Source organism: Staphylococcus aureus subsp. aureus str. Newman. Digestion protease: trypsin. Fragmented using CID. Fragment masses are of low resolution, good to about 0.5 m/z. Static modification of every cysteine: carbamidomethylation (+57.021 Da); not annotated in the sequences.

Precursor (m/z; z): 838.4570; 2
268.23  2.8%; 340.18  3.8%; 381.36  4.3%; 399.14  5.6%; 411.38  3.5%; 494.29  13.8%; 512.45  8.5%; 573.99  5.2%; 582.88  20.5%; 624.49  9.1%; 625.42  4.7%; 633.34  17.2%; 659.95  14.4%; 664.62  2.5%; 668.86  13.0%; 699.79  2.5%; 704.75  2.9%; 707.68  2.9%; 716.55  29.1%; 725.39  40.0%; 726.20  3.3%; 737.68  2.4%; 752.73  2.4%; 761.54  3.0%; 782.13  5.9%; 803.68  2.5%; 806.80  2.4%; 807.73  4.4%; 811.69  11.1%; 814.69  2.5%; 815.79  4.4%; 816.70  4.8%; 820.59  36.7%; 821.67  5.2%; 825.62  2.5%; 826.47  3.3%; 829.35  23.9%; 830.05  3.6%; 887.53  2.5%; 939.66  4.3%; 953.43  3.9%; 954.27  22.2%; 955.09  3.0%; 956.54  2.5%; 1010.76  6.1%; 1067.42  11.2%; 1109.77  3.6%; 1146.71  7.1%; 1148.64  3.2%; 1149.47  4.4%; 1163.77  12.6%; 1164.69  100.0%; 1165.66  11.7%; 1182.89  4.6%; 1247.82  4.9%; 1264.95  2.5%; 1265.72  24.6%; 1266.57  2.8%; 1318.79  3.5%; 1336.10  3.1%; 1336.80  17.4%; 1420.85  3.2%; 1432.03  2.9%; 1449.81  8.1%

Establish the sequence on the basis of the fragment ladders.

The precursor's neutral mass is 1674.899 Da, given m/z 838.4570 and charge 2+.

Series: y; read from: C-terminus; start: water plus a proton (19.018):
y? 494.29: +475.27 = an unread stretch
y? 625.42: +131.13 = M
y? 811.69: +186.27 = W
y? 939.66: +127.97 = K/Q
y? 1067.42: +127.76 = K/Q
y? 1164.69: +97.27 = P
y? 1265.72: +101.03 = T
y? 1336.80: +71.08 = A
y? 1449.81: +113.01 = L/I
Difference between MH+ and the last y ion: 226.10 = a gap that could be E + P, or L/I + L/I

b series, read from the N-terminus, starting from a proton (1.007):
b? 411.38: +410.37 = an unread stretch
b? 512.45: +101.07 = T
b? 737.68: +225.23 = a gap that could be K/Q + P
b? 1420.85: +683.17 = an unread stretch
How far from the last b ion to MH+ minus water? 237.05 = an unread stretch

Between the cleavages of b 1420.85 and y 494.29, by the precursor mass: 238.23 = a gap that could be H + T

That gives <226.10>LATP(K/Q)(K/Q)WM<238.23><237.05>; these steps do not settle the rest. L is written for L/I.

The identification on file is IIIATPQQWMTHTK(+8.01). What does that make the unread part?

226.10: II, 226.168 by calculation
238.23: TH, 238.107 by calculation
237.05: TK(+8.01), 237.157 by calculation
Calculated mass 1674.901 Da; observed 1674.899 Da.

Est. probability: 99%
What each peak is:
y4	494.29
y5	625.42
y6	811.69
y7	939.66
y8	1067.42
y9	1164.69
y9++	582.88
y10	1265.72
y10++	633.34
y11	1336.80
y11++	668.86
y12	1449.81
y12++	725.39
y13++	782.13
b4	411.38
b5	512.45
b7	737.68
b12	1420.85
y9-H2O	1146.71
y10-H2O	1247.82
y10-H2O++	624.49
y11-H2O	1318.79
y11-H2O++	659.95
y12-H2O++	716.55
p-H2O++	829.35
y10 isotope	1266.57